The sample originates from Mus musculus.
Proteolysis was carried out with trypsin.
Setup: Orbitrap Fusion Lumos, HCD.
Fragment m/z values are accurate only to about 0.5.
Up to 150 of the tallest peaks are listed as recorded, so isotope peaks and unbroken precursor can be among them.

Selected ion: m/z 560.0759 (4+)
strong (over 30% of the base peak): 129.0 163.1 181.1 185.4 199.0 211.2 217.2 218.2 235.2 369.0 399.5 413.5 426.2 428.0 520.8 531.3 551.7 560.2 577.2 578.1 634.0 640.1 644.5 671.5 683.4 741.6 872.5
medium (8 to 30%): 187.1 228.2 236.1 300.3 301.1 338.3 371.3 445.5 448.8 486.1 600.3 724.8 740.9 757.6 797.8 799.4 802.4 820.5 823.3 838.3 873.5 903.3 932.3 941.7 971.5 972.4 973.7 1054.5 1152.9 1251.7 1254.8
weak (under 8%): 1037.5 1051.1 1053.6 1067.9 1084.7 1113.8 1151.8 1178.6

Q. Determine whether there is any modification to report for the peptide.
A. No modifications to list.

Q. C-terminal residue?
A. Residue: lysine (K).

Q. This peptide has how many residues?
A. It has 20 residues.

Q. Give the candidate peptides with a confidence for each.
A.
* QRMDILDVLVLAAQALSRPK (confidence 95%)

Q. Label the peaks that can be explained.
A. b8++ (486.1), b4 (531.3), y11++ (577.2), y5 (600.3), y12++ (634.0), b11-H2O++ (640.1), b5 (644.5), y6 (671.5), y13++ (683.4), y14++ (740.9), b6 (757.6), y15++ (797.8), y7 (799.4), b7 (872.5), b7 isotope (873.5), y9 (941.7), b8 (971.5), b8 isotope (972.4), b9 (1084.7)

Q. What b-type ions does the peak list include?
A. b4, b5, b6, b7, b8 and b9.

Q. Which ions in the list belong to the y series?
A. y5, y6, y7, y9, y11, y12, y13, y14 and y15.